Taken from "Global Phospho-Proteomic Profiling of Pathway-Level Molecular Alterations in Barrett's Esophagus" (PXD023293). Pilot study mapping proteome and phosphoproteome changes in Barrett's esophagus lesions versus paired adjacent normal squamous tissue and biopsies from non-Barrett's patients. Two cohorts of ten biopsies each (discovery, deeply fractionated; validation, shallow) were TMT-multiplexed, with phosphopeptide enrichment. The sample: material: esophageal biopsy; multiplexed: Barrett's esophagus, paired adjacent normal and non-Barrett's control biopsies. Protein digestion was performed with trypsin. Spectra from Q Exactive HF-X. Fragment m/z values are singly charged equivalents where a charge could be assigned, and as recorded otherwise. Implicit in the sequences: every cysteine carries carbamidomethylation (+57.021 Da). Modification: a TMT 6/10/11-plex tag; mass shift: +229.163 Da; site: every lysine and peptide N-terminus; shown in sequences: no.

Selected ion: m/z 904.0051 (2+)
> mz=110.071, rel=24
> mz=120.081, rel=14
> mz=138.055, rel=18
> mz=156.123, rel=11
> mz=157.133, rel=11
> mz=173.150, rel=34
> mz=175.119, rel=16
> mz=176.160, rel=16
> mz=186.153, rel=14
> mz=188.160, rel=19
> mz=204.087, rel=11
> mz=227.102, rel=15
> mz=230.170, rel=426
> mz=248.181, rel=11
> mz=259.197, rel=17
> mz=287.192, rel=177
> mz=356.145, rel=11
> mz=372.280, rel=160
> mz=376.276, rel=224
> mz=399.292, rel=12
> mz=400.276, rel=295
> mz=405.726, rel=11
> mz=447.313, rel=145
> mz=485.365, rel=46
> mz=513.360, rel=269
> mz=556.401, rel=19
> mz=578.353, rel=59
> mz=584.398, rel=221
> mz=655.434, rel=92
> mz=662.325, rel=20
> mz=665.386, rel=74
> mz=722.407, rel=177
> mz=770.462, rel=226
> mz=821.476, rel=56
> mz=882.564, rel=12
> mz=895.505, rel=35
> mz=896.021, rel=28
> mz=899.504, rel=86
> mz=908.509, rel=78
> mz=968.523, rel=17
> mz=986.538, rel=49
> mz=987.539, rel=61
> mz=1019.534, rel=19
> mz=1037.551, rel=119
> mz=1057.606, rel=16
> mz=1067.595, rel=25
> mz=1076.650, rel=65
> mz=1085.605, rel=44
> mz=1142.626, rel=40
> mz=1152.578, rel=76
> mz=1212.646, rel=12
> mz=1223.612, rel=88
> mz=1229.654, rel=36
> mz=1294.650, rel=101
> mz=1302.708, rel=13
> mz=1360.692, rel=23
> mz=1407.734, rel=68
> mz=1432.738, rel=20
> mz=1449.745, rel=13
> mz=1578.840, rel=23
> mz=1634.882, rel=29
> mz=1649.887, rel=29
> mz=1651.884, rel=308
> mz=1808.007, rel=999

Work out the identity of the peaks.
| m/z | ion |
|---|---|
| 376.276 | y1 +K |
| 447.313 | y2 +A |
| 578.353 | y3 +M |
| 665.386 | y4 +S |
| 722.407 | y5 +G |
| 821.476 | y6 +V |
| 908.509 | y7 +S |
| 1037.551 | y8 +E |
| 1152.578 | y9 +D |
| 1223.612 | y10 +A |
| 1294.650 | y11 +A |
| 1407.734 | y12 +L |
| 287.192 | b1 +G |
| 400.276 | b2 +I |
| 513.360 | b3 +L |
| 584.398 | b4 +A |
| 655.434 | b5 +A |
| 770.462 | b6 +D |
| 899.504 | b7 +E |
| 986.538 | b8 +S |
| 1085.605 | b9 +V |
| 1142.626 | b10 +G |
| 1229.654 | b11 +S |
| 1360.692 | b12 +M |
| 1019.534 | y8-H2O |
| 968.523 | b8-H2O |
| 1067.595 | b9-H2O |
| 259.197 | a1 |
| 372.280 | a2 |
| 485.365 | a3 |
| 556.401 | a4 |
| 1057.606 | a9 |
| 230.170 | intact tag |

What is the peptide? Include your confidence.
GILAADESVGSMAK
Confidence in the match: 0.99

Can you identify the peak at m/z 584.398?
What appears at m/z 584.398 is b4, namely the first 4 residues (GILA), charge 1+.

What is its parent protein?
Fructose-bisphosphate aldolase C (ALDOC, P09972), residues 29 to 42.